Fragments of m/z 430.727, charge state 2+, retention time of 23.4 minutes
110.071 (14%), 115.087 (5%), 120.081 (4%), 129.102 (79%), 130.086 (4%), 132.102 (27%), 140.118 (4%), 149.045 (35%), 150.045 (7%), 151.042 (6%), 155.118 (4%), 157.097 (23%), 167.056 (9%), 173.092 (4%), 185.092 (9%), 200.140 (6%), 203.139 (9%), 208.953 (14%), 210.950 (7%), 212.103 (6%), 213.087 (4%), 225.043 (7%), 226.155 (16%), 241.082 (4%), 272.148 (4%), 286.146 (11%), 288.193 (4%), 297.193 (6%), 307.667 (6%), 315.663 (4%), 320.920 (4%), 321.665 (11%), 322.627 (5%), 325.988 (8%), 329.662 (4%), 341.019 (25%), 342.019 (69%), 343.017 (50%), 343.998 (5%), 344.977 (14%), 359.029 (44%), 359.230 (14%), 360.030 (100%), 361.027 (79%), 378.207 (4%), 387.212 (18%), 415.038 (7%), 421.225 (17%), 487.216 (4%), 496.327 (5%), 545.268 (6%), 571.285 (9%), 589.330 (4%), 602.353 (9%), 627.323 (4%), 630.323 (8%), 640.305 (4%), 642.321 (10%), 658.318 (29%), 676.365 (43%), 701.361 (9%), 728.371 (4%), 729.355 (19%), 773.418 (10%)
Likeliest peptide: SPSRTEAL 99%
Modified residues: none
Calculated mass: 859.4399 Da
Backbone bonds with an ion: 5 of 7
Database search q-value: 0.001
Observed mass: 859.439 Da
Residues the ladder does not order: R4-E6
Peak labels: y1 at 132.102, a2 at 157.097, b2 at 185.092, y2 at 203.139, b6 2+ at 329.662, y7-H2O 2+ at 378.207, y7 2+ at 387.212, int(PSRTE) at 571.285, y5 at 589.330, a6 at 630.323, b6-H2O at 640.305, int(PSRTEA) at 642.321, b6 at 658.318, y6 at 676.365, a7 at 701.361, b7 at 729.355, y7 at 773.418

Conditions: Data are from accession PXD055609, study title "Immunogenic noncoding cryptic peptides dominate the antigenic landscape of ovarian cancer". Sample from Homo sapiens. Conditions of this sample: clinical group: metastatic ovarian cancer; extract: HLA class I immunopeptidome. Digestion protocol: none (no protease). The fragmentation method was HCD, and the measurements were made on Orbitrap Eclipse.